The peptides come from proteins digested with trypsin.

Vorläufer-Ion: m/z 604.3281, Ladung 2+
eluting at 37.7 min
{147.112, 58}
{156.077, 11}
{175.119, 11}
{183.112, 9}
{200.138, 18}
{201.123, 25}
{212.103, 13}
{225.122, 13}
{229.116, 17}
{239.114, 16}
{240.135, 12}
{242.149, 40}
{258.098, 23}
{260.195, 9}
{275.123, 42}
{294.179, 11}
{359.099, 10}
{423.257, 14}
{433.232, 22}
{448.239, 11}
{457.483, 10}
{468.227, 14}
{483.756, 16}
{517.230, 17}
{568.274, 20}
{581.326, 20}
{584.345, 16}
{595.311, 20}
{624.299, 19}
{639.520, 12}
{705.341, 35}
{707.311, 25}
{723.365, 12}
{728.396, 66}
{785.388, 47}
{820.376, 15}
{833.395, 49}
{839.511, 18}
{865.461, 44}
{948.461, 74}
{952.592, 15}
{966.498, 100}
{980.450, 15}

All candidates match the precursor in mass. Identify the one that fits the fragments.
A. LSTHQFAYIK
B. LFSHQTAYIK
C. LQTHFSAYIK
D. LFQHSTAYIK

The peptide is LQTHFSAYIK (C). Matched ions (b and y): 6 for A, 5 for B, 12 for C and 5 for D.

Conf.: almost certain, 99%
Peak assignments: 966.498 = y8 | 948.461 = b8 | 728.396 = y6 | 147.112 = y1 | 785.388 = b7 | 865.461 = y7 | 242.149 = b2 | 433.232 = y7^2+ | 595.311 = prec-H2O^2+ | 581.326 = y5 | 239.114 = internal-TH | 483.756 = y8^2+ | 423.257 = y3 | 225.122 = b2-NH3 | 260.195 = y2